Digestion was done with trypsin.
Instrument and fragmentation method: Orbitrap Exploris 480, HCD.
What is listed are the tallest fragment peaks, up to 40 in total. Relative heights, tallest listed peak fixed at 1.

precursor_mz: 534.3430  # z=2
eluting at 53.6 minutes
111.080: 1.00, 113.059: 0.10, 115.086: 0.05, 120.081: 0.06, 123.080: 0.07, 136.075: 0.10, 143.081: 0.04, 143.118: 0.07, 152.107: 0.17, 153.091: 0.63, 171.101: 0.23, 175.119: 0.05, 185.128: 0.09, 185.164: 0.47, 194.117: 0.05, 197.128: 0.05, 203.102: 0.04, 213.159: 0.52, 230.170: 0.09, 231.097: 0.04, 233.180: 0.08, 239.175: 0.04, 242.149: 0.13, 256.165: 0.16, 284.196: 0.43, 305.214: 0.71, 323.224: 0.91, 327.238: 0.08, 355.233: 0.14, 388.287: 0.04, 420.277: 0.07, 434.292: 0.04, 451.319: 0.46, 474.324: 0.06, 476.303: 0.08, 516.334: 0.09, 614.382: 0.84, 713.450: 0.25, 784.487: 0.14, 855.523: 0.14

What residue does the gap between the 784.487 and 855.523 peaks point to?
Taking the difference yields 71.036, in agreement with alanine (A), residue mass 71.037.

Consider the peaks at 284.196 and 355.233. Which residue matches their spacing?
For a gap of 71.037, the match is alanine (A), with residue mass 71.037.

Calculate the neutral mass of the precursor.
Subtract 1.00728 from the m/z and multiply the result by 2: 1066.671 Da.

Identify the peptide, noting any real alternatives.
VLAAVYK(+304.21) - very high, 99%

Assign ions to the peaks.
| m/z | ion |
|---|---|
| 451.32 | y1 |
| 614.38 | y2 |
| 713.45 | y3 |
| 784.49 | y4 |
| 855.52 | y5 |
| 213.16 | b2 |
| 284.20 | b3 |
| 355.23 | b4 |
| 434.29 | y1-NH3 |
| 185.16 | a2 |
| 327.24 | a4 |
| 115.09 | AA-CO internal |
| 143.08 | AA internal |
| 185.13 | LA internal |
| 242.15 | AAV internal |
| 256.17 | LAA internal |
| 136.08 | imm Y |
| 305.21 | tag ion |

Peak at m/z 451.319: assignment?
The identity of the m/z 451.319 peak is y1: the last residue (K), charge 1+.

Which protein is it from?
Fructose-bisphosphate aldolase C (ALDOC, P09972), residues 209 to 215; number of other genes with the same peptide: 2.